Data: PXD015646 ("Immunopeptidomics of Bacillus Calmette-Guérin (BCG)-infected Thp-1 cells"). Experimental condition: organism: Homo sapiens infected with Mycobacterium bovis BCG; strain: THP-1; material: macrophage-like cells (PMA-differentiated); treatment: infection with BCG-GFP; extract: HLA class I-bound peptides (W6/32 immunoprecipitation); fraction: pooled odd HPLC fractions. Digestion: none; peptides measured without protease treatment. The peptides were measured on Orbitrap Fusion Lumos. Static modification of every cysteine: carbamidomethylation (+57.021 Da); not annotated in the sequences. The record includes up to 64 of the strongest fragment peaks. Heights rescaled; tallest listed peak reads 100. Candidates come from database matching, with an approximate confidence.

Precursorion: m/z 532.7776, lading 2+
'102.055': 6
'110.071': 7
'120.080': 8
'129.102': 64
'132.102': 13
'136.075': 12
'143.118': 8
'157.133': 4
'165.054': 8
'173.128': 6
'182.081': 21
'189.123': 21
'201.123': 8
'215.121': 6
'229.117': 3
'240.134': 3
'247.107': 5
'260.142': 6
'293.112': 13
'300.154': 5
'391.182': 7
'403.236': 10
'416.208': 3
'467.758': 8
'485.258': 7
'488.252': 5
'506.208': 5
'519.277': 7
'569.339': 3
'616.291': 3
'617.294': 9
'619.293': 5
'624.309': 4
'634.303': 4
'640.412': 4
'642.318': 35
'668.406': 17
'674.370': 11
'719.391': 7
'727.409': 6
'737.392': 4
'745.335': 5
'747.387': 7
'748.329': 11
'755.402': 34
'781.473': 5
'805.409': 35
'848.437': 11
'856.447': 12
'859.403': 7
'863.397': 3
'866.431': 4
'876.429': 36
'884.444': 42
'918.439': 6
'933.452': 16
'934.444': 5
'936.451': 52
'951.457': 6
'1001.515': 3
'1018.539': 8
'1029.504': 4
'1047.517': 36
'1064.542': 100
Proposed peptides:
1. KMMKDLEGL [99%]
Mods: none; Formula: C45H81N11O14S2; Monoisotopic mass: 1063.5406 Da; Share of listed intensity explained: 44%; Source protein: Stromal interaction molecule 1 (STIM1, Q13586); Precursor neutral mass: 1063.541 Da
Annotated peaks: 102.055: imm E, 132.102: y1, 189.123: y2, 260.142: b2, 300.154: y3-H2O, 391.182: b3, 488.252: internal-MKDL, 506.208: internal-MMKD, 519.277: b4, 616.291: b5-H2O, 634.303: b5, 674.370: y6, 719.391: a6, 747.387: b6, 805.409: y7, 848.437: a7, 859.403: b7-NH3, 876.429: b7, 918.439: y8-H2O, 933.452: b8, 936.451: y8, 1064.542: prec